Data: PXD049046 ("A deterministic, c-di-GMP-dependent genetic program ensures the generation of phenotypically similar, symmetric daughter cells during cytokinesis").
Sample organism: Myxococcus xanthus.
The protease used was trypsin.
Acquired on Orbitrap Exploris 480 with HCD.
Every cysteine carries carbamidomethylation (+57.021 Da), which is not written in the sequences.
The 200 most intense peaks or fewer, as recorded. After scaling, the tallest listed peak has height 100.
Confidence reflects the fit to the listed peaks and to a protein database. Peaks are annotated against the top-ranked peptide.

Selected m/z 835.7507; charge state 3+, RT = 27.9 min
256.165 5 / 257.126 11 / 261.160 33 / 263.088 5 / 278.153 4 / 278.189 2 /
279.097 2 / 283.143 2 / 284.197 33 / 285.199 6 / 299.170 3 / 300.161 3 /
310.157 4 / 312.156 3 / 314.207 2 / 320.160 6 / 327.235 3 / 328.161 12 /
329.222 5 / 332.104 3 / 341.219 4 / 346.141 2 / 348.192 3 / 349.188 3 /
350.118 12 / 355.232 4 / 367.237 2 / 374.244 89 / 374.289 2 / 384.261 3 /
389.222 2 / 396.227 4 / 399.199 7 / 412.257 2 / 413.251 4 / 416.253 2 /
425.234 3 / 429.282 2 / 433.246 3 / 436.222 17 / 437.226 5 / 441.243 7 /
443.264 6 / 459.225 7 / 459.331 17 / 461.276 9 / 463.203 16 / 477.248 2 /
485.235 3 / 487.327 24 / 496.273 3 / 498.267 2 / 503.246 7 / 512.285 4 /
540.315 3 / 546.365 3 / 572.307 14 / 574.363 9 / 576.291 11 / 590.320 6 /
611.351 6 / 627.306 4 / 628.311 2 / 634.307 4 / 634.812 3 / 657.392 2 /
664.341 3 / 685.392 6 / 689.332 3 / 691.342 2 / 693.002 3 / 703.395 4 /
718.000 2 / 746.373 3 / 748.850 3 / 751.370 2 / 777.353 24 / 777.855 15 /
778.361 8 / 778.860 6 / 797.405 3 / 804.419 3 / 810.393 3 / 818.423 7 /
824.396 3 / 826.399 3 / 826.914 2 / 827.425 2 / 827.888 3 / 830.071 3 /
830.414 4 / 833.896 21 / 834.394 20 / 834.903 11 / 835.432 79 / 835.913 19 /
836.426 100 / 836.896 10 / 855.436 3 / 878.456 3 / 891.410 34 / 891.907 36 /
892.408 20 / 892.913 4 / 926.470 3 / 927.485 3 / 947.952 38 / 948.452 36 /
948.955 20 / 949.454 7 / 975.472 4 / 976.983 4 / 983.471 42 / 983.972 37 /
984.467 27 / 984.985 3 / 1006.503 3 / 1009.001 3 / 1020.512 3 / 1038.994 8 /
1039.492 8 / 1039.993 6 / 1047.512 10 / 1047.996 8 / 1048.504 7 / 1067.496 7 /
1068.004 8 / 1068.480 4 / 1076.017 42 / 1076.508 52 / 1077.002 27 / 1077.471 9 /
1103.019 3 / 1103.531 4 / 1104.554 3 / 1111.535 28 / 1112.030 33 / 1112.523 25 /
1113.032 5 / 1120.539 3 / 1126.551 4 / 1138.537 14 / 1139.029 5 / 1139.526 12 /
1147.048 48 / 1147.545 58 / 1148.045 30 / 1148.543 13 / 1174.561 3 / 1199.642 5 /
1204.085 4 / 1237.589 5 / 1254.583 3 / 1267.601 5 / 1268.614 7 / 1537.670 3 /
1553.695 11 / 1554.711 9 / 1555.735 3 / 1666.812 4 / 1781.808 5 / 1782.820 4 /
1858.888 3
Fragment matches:
256.165 internal LAA
257.126 internal AGQ
278.153 y2
284.197 b3
285.199 b3 isotope
328.161 internal AAGQ
349.188 y3
355.232 b4
384.261 a5
412.257 b5
436.222 y4
437.226 y4 isotope
540.315 b6
611.351 b7
634.307 y11 2+
634.812 y11 2+ isotope
664.341 y6
748.850 y13 2+
777.353 y14 2+
777.855 y14 2+ isotope
778.361 y14 2+ 2nd isotope
778.860 y14 2+ 3rd isotope
830.071 prec-NH3 3+
833.896 y15 2+
834.394 y15 2+ isotope
834.903 y15 2+ 2nd isotope
891.410 y16 2+
891.907 y16 2+ isotope
892.408 y16 2+ 2nd isotope
892.913 y16 2+ 3rd isotope
947.952 y17 2+
948.452 y17 2+ isotope
948.955 y17 2+ 2nd isotope
949.454 y17 2+ 3rd isotope
983.471 y18 2+
983.972 y18 2+ isotope
984.467 y18 2+ 2nd isotope
1006.503 y9
1038.994 y19-NH3 2+
1039.492 y19-NH3 2+ isotope
1039.993 y19-NH3 2+ 2nd isotope
1047.512 y19 2+
1067.496 y20-NH3 2+
1068.004 y20-NH3 2+ isotope
1076.017 y20 2+
1103.019 y21-NH3 2+
1111.535 y21 2+
1112.030 y21 2+ isotope
1112.523 y21 2+ 2nd isotope
1113.032 y21 2+ 3rd isotope
1120.539 y10
1138.537 y22-NH3 2+
1139.029 y22-NH3 2+ isotope
1139.526 y22-NH3 2+ 2nd isotope
1147.048 y22 2+
1147.545 y22 2+ isotope
1148.045 y22 2+ 2nd isotope
1148.543 y22 2+ 3rd isotope
1267.601 y11
1268.614 y11 isotope
1553.695 y14
1554.711 y14 isotope
1781.808 y16
1782.820 y16 isotope
Peptide: VLAAGQAIDIGNDFNEGRLDSAMK
Posterior probability: 0.99
Elemental formula: C106H173N31O37S
Precursor error: -1.1 ppm
Observed mass: 2504.230 Da
Stretches of unproven order: V1-L2, N12-D13, E16-R18, L19-D20, M23-K24